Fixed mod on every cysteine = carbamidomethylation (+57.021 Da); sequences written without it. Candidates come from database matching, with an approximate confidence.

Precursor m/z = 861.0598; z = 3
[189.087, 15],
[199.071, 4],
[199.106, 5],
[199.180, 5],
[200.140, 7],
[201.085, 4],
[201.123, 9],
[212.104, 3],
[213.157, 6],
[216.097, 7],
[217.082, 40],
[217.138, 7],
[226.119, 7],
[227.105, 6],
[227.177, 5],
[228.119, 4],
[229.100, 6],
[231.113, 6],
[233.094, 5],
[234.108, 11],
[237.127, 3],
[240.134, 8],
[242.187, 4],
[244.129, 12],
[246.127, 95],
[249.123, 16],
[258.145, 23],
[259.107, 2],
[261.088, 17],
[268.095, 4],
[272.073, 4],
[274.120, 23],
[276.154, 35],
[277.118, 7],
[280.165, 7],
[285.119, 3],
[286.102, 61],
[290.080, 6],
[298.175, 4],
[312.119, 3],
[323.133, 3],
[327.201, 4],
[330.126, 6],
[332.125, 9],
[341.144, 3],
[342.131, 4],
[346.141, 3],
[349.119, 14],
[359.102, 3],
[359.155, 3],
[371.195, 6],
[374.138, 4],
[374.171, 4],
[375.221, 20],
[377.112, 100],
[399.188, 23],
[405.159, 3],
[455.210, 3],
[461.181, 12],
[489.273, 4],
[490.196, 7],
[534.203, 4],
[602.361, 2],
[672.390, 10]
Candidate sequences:
1) SQ(+0.98)CIMEAEFDDKPEDLPSLVEK (50%)
Neutral mass: 2580.158 Da
Peak assignments:
y2 276.154
y3 375.221
y6 672.390
b2 217.082
b3 377.112
b4 490.196
y2-H2O 258.145
b2-H2O 199.071
b3-H2O 359.102
a2 189.087
a3 349.119
LPS-H2O internal 280.165
LPS internal 298.175
EAE-H2O internal 312.119
EAE internal 330.126
MEA internal 332.125
PED internal 342.131
DDK internal 359.155
IME internal 374.171
CIM internal 405.159
PEDL internal 455.210
Q(+0.98)CIM internal 534.203

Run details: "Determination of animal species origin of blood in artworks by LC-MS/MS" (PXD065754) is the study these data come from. Conditions of this sample: extract: tryptic peptide digest. The protein sample was treated with trypsin for digestion. Spectra were acquired on timsTOF HT.